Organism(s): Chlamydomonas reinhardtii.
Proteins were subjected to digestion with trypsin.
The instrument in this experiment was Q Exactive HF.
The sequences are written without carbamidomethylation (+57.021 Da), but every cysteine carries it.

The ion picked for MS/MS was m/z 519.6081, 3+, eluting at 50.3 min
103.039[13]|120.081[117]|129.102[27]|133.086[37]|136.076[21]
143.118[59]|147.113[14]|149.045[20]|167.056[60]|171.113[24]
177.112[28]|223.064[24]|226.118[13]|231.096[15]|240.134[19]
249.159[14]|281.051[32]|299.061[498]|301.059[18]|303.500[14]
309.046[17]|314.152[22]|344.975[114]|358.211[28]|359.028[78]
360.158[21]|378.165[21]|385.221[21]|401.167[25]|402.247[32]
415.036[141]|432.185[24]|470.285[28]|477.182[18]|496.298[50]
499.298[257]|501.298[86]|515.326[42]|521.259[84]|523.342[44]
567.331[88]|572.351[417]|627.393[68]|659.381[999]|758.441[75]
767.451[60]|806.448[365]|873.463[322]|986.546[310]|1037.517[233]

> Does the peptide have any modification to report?
None.

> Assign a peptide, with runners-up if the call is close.
GLDDGLLDMKPGGIR
Certainty: near certain

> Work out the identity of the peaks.
402.247 = y_4; 499.298 = y_5 +P; 627.393 = y_6 +K; 758.441 = y_7 +M; 873.463 = y_8 +D; 986.546 = y_9 +L; 171.113 = b_2 +GL; 401.167 = b_4 +DD; 385.221 = y_4-NH3; 143.118 = a_2; 360.158 = int LDM

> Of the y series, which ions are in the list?
y4, y5, y6, y7, y8 and y9.